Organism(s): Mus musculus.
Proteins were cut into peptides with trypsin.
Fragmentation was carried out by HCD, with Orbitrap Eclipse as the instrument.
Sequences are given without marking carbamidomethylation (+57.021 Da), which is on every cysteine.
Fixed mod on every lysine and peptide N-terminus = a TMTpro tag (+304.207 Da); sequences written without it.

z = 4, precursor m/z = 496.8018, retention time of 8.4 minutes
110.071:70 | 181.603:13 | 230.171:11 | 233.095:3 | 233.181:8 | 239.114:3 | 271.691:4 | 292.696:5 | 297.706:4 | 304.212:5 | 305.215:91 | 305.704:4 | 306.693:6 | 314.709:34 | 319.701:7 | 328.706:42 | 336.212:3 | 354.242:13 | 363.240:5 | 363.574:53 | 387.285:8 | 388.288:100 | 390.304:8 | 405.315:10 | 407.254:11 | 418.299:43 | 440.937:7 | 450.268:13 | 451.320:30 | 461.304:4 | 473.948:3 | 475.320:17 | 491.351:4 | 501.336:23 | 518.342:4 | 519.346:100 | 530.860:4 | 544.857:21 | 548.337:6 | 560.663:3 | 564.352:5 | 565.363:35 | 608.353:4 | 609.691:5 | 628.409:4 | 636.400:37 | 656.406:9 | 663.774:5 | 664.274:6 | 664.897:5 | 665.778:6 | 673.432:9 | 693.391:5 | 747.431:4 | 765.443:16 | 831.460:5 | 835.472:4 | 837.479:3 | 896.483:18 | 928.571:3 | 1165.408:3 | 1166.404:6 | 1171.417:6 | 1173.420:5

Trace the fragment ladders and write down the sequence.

In neutral form, the 4+ precursor at m/z 496.8018 has a mass of 1983.178 Da.

y ions: C-terminus first, starting mass water plus a proton (19.018):
y1 451.320: +432.302 = K(+304.21)
y2 565.363: +114.043 = N
y3 636.400: +71.037 = A
y4 765.443: +129.043 = E
y5 896.483: +131.040 = M
MH+ minus the last y ion: 1087.70 = an open gap

We read the b series from the N-terminus, starting from a proton (1.007):
b1 418.299: +417.292 = L/I with the terminal +304.21
b2 519.346: +101.047 = T
b3 656.406: +137.060 = H

Given the precursor mass, the b ion at 656.406 and the y ion at 896.483 break bonds that are 432.30 apart: K(+304.21)

The matched peptide reads LTHKMEANK and has a calculated mass of 1983.176 Da. The ladders do not distinguish L from I.

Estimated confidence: 0.99
Fragment assignments:
ion	m/z
y1	451.320
y2	565.363
y3	636.400
y4	765.443
y5	896.483
y6²⁺	664.897
b1	418.299
b2	519.346
b3	656.406
b3²⁺	328.706
b4²⁺	544.857
b4³⁺	363.574
b5³⁺	407.254
b6³⁺	450.268
b7³⁺	473.948
y2-NH3	548.337
y4-H2O	747.431
b2-H2O	501.336
b3-H2O²⁺	319.701
a1	390.304
a2	491.351
a3	628.409
internal TH	239.114
internal KM	564.352
internal KME	693.391
immonium H	110.071
whole tag	305.215